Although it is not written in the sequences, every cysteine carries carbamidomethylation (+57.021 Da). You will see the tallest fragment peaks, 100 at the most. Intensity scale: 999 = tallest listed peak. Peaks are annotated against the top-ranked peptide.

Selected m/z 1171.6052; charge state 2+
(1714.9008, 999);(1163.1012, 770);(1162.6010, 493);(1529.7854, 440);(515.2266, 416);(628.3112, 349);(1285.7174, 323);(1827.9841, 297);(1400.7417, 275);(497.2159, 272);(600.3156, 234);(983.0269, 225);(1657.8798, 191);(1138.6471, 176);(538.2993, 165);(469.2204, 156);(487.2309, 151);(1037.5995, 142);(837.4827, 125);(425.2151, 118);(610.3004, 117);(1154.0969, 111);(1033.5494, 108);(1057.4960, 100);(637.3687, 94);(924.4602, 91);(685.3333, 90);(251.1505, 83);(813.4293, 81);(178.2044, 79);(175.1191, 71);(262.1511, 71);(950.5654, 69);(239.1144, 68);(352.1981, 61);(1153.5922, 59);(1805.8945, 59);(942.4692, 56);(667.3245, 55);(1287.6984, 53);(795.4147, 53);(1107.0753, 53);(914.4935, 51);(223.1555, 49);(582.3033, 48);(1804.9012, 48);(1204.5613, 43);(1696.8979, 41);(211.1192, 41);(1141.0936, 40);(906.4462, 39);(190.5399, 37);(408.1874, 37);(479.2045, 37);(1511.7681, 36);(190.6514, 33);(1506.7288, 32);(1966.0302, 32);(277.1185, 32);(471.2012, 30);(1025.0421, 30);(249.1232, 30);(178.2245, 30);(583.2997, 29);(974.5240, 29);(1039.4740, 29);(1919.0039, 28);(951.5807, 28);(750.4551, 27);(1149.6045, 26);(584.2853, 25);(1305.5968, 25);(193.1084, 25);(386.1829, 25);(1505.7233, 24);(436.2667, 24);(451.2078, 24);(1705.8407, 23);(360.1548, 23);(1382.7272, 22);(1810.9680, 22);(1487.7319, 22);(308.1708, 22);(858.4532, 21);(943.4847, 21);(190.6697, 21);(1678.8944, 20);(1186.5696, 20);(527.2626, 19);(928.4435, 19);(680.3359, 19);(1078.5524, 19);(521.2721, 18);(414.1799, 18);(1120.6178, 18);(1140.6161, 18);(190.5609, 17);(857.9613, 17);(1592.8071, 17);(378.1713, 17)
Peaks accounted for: y1 +R (175.12); y2 +S (262.15); y3 +Y (425.22); y4 +L (538.30); y5 +V (637.37); y6 +L (750.46); y7 +S (837.48); y8 +L (950.57); y9 +S (1037.60); y10 +T (1138.65); y11 +F (1285.72); y12 +D (1400.74); y13 +E (1529.79); y14 +K (1657.88); y15 +G (1714.90); y15²⁺ (857.96); y16 +L (1827.98); y16²⁺ (914.49); y17²⁺ +H (983.03); y18²⁺ +T (1033.55); y19²⁺ +F (1107.08); b2 +EF (277.12); b4 +TH (515.23); b5 +L (628.31); b6 +G (685.33); b7 +K (813.43); b8 +E (942.47); b9 +D (1057.50); b10 +F (1204.56); b13 +TSL (1505.72); b15 +SL (1705.84); b16 +V (1804.90); y3-NH3 (408.19); y4-NH3 (521.27); y12-H2O (1382.73); y13-H2O (1511.77); y15-H2O (1696.90); y16-NH3 (1810.97); y18-NH3²⁺ (1025.04); b3-H2O (360.15); b4-H2O (497.22); b5-H2O (610.30); b6-H2O (667.32); b7-H2O (795.41); b8-H2O (924.46); a2 (249.12); a4 (487.23); a5 (600.32); p-H2O²⁺ (1162.60); p-NH3²⁺ (1163.10); internal-TH-CO (211.12); internal-HL-CO (223.16); internal-TH (239.11); internal-HL (251.15); internal-HLG (308.17); internal-THL (352.20); internal-FTH (386.18); internal-HLGK (436.27); b13 M+1 (1506.73); b16 M+1 (1805.89)
Peptide: EFTHLGKEDFTSLSLVLYSR
Est. probability: 99%
Mods: none | Precursor mass error: +0.2 ppm | Intensity explained: 86% | Cleavages seen: 19 of 19 | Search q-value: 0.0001 | From protein: Vitamin D-binding protein (GC, F6WR51) | Position in protein: 47-66 | Observed mass: 2341.196 Da

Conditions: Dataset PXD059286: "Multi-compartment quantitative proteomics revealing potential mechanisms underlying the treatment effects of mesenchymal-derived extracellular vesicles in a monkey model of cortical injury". The specimen is from Macaca mulatta. Digested with trypsin. For these measurements the instrument was Orbitrap Fusion Lumos and fragmentation was done by HCD.